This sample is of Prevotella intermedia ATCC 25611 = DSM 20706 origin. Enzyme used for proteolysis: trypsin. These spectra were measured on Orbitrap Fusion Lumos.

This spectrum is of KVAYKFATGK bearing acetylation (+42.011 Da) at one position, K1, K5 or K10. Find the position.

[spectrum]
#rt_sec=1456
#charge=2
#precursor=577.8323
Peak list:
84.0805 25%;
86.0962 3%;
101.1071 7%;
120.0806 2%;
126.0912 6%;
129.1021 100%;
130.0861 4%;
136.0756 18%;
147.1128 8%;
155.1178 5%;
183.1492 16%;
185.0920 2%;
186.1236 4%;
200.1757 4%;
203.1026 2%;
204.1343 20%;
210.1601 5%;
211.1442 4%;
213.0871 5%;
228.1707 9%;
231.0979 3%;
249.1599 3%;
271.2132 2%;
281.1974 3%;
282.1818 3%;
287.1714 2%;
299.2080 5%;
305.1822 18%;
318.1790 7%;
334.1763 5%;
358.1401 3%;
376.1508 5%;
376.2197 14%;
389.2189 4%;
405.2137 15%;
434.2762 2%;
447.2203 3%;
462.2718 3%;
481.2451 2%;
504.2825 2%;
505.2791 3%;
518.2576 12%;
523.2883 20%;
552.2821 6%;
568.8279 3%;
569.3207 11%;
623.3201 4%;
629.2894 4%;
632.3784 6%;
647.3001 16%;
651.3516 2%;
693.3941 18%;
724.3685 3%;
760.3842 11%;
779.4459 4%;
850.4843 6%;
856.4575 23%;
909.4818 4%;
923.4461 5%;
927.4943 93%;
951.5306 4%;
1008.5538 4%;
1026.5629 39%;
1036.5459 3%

Localized to K5: KVAYK(+42.01)FATGK. There is a fit between y(7) at 856.4575, y(8) at 927.4943 and y(9) at 1026.5629 and K5, and none between y(7) at 856.4575, y(8) at 927.4943 and y(9) at 1026.5629 and K1. Ion(s) y(2) at 204.1343, y(3) at 305.1822 and y(5) at 523.2883: match for K5, no match for K10.

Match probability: 0.90
Fragment annotation: {"84.0805": "Imm-K-NH3", "101.1071": "a(1)", "120.0806": "Imm-F", "126.0912": "Imm-K(ac)-NH3", "129.1021": "y(1)-H2O", "130.0861": "y(1)-NH3", "136.0756": "Imm-Y", "147.1128": "y(1)", "186.1236": "y(2)-H2O", "200.1757": "a(2)", "204.1343": "y(2)", "210.1601": "b(2)-H2O", "211.1442": "b(2)-NH3", "228.1707": "b(2)", "271.2132": "a(3)", "281.1974": "b(3)-H2O", "282.1818": "b(3)-NH3", "287.1714": "y(3)-H2O", "299.2080": "b(3)", "305.1822": "y(3)", "318.1790": "K(+42.01)F internal", "334.1763": "YK(+42.01) internal", "376.2197": "y(4)", "389.2189": "K(+42.01)FA internal", "405.2137": "AYK(+42.01) internal", "434.2762": "a(4)", "462.2718": "b(4)", "481.2451": "YK(+42.01)F internal", "504.2825": "VAYK(+42.01) internal", "505.2791": "y(5)-H2O", "523.2883": "y(5)", "552.2821": "AYK(+42.01)F internal", "568.8279": "prec-H2O^2+", "569.3207": "prec-NH3^2+", "632.3784": "b(5)", "693.3941": "y(6)", "779.4459": "b(6)", "850.4843": "b(7)", "856.4575": "y(7)", "909.4818": "y(8)-H2O", "927.4943": "y(8)", "951.5306": "b(8)", "1008.5538": "b(9)", "1026.5629": "y(9)"}